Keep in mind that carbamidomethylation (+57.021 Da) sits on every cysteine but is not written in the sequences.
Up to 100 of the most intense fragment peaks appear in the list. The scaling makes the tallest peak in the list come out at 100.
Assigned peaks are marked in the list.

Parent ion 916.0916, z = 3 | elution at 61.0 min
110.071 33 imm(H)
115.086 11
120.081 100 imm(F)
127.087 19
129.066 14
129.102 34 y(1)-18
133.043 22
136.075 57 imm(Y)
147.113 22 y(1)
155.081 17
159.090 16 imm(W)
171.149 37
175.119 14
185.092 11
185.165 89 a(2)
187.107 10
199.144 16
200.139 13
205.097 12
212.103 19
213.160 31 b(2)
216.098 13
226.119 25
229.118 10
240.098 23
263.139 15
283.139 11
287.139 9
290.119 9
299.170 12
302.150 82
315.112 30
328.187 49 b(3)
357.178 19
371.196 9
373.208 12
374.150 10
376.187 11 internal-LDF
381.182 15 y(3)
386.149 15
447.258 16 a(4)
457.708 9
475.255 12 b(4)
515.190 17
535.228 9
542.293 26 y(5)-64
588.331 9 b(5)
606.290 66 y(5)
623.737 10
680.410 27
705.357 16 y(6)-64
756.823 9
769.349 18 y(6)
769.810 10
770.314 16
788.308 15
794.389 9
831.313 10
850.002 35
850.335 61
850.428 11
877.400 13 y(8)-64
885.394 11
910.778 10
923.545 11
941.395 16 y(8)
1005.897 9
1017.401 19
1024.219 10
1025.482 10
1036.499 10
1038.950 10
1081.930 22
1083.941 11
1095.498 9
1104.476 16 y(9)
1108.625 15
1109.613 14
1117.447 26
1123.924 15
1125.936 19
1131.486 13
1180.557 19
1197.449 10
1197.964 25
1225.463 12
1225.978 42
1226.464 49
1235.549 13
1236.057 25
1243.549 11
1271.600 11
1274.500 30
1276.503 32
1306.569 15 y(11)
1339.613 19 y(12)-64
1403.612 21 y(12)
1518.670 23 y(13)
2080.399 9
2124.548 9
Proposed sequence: VLDFIM[Oxidation]GWHLDPTTYGDYPQSM[Oxidation]K (98%)
Theoretical neutral mass: 2745.2455 Da | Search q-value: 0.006 | Neutral mass: 2745.253 Da

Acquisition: enzyme=trypsin. Instrument: Orbitrap Exploris 480, HCD.